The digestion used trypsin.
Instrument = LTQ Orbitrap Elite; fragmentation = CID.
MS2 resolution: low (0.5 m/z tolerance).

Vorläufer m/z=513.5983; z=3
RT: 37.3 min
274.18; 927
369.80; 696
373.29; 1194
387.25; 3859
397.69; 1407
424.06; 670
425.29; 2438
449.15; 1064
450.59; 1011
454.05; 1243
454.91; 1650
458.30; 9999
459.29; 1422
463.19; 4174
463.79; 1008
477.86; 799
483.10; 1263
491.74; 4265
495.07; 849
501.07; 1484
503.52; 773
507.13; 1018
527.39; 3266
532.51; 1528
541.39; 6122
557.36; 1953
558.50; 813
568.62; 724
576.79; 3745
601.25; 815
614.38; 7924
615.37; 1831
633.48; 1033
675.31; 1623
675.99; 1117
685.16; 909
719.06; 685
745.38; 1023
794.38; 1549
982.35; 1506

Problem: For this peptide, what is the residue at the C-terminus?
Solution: That is arginine (R).

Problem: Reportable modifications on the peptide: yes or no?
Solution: Nope.

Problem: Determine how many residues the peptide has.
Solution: Residues: 14.

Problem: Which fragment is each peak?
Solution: {"274.18": "y2 +VR", "387.25": "y3 +I", "458.30": "y4 +A", "557.36": "y5 +V", "614.38": "y6 +G", "745.38": "y7 +M", "373.29": "y7(2+)", "685.16": "y12(2+)", "794.38": "b7", "397.69": "b7(2+)", "463.19": "b8(2+) +M", "982.35": "b9 +G", "491.74": "b9(2+)", "541.39": "b10(2+) +V", "576.79": "b11(2+) +A", "633.48": "b12(2+) +I", "675.99": "y12-18(2+)", "459.29": "y4 M+1", "558.50": "y5 M+1", "615.37": "y6 M+1"}

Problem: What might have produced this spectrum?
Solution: VANHDQEMGVAIVR, firm, 99%

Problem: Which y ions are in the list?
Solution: y2, y3, y4, y5, y6, y7 and y12.

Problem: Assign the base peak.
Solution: You are looking at y4 at m/z 458.30, which corresponds to the last 4 residues (AIVR), charge 1+.

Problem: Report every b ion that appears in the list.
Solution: b7, b8, b9, b10, b11 and b12.

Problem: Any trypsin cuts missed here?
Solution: Zero.